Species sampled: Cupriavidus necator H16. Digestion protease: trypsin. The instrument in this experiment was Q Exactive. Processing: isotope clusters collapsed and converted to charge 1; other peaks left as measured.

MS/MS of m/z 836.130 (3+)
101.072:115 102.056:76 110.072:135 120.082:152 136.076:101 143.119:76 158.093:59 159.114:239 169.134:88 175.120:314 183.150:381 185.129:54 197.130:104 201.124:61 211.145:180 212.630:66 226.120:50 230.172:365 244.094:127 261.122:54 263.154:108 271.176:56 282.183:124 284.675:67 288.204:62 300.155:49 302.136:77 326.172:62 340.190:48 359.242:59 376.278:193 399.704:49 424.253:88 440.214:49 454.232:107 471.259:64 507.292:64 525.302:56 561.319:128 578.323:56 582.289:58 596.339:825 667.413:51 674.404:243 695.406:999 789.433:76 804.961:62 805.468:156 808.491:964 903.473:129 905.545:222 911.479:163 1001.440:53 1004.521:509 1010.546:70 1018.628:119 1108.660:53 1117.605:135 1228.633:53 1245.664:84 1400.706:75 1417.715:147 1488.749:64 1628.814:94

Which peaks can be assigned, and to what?
175.120: y1 +R
288.204: y2 +L
359.242: y3 +A
561.319: y5 +AM
674.404: y6 +I
789.433: y7 +D
903.473: y8 +N
1004.521: y9 +T
1117.605: y10 +I
1245.664: y11 +Q
1417.715: y13 +GD
1488.749: y14 +A
424.253: b1 +(+229.16)-H(+57.02)
212.630: b1++
525.302: b2 +T
263.154: b2++
596.339: b3 +A
695.406: b4 +V
808.491: b5 +I
905.545: b6 +P
1018.628: b7 +I
158.093: y1-NH3
271.176: y2-NH3
1228.633: y11-NH3
507.292: b2-H2O
578.323: b3-H2O
667.413: a4
183.150: IP-CO internal
185.129: IA internal
211.145: IP internal
244.094: DQ internal
282.183: PIA internal
300.155: DIA internal
454.232: PIAGD internal
582.289: PIAGDQ internal
101.072: imm Q
110.072: imm H
230.172: intact tag

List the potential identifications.
(+229.16)-H(+57.02)TAVIPIAGDQITNDIAMALR
Estimated confidence: strong, 90%

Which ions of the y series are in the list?
y1, y2, y3, y5, y6, y7, y8, y9, y10, y11, y13 and y14.